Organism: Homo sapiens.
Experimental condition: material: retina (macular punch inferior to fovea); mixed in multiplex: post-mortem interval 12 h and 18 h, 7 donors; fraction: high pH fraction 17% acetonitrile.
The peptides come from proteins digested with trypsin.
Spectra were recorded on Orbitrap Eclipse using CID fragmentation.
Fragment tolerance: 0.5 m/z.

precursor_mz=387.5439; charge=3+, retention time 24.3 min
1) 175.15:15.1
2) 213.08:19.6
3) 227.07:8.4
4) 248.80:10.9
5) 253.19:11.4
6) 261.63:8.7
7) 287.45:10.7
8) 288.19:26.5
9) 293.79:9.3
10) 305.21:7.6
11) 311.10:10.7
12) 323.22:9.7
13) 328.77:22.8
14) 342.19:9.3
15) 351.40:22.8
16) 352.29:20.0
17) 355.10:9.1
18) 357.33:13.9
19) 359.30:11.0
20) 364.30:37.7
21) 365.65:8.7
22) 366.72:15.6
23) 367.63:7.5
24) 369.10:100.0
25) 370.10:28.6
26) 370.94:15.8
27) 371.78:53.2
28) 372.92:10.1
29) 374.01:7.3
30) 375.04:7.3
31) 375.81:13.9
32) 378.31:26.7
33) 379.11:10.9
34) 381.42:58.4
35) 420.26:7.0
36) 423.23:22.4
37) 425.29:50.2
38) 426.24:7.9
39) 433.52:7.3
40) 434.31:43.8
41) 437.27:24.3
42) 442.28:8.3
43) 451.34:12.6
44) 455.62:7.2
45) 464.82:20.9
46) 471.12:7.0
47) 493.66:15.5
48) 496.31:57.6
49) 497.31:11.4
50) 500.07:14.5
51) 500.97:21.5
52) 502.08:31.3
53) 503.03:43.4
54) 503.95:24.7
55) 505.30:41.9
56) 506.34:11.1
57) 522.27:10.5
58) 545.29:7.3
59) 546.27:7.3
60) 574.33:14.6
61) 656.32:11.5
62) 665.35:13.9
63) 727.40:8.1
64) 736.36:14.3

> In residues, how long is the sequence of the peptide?
Its length is 7 residues.

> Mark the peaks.
175.15 y1 | 288.19 y2 | 425.29 y3 | 496.31 y4 | 248.80 y4^2 | 656.32 y5 | 328.77 y5^2 | 727.40 y6 | 364.30 y6^2 | 434.31 b1 | 505.30 b2 | 665.35 b3 | 736.36 b4 | 369.10 b4^2 | 437.27 b5^2 | 426.24 y3+i | 497.31 y4+i | 506.34 b2+i

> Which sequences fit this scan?
(tmtpro)-EAC(cam)AHLR
Estimated probability: 0.99
Other candidates: none

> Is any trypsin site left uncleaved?
Zero missed sites.

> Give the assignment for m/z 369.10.
The m/z 369.10 peak is b4^2, meaning the first 4 residues (EACA), charge 2+.

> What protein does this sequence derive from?
Chronophin (PDXP, Q96GD0), residues 161 to 167.